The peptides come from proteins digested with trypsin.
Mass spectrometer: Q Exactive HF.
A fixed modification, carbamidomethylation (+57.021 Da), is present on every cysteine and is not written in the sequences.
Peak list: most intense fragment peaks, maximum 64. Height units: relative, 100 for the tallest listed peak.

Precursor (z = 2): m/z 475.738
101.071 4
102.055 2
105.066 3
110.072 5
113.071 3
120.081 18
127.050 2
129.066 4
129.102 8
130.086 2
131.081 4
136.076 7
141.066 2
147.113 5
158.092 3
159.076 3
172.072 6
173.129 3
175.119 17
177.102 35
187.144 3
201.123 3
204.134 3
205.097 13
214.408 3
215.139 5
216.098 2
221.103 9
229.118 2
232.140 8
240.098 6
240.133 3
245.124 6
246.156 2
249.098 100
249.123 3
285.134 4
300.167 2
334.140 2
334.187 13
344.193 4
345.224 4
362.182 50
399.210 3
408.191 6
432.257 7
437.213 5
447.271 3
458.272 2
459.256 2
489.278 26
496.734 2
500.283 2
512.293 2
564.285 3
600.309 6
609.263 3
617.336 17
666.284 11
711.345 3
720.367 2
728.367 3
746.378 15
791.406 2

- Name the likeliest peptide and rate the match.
  1. GFEQGSLGR (confident, 99%)

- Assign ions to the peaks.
  177.102 = a2; 489.278 = y5; 120.081 = imm F; 617.336 = y6; 175.119 = y1; 746.378 = y7; 205.097 = b2; 232.140 = y2; 432.257 = y4; 600.309 = y6-NH3; 101.071 = imm Q; 345.224 = y3; 158.092 = y1-NH3; 728.367 = y7-H2O; 300.167 = y6-H2O 2+; 102.055 = imm E; 334.140 = b3

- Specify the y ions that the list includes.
  y1, y2, y3, y4, y5, y6 and y7.

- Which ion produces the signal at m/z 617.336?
  The signal at m/z 617.336 is annotated y6: the last 6 residues (QGSLGR), charge 1+.